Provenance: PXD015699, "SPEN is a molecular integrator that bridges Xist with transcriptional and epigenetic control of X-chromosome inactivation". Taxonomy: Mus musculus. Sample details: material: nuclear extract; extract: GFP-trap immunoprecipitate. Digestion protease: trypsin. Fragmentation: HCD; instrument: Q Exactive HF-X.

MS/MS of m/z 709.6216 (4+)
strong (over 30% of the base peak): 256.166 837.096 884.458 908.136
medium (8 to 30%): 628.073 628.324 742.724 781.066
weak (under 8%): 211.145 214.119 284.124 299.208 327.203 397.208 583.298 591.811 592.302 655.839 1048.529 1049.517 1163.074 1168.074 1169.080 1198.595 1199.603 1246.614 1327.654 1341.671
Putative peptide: IAAAPADLYLRPGSEQPGRPGSHGYVR
Match confidence: strong, 90%
Chemical formula: C125H195N39O37
Calculated mass: 2834.4576 Da
Precursor error: -0.1 ppm
Intensity explained: 88%
Bond coverage: 8 of 26
Protein match: Nuclear receptor corepressor 1 (Ncor1, Q60974)
Protein positions: 1745-1771
Order taken from the database: P5-A6, L8-E15, P17-R27
Fragment matches:
y(23)+++ 837.10
y(25)+++ 884.46
b(3) 256.17
y(26)+++ 908.14
y(20)+++ 742.72
y(21)+++ 781.07
b(4) 327.20
a(4) 299.21
y(12)++ 655.84
internal PAD 284.12
internal AAA 214.12
y(19)-NH3++ 1048.53
y(11)++ 591.81
internal PADL 397.21
y(11)-NH3++ 583.30
y(23)-NH3++ 1246.61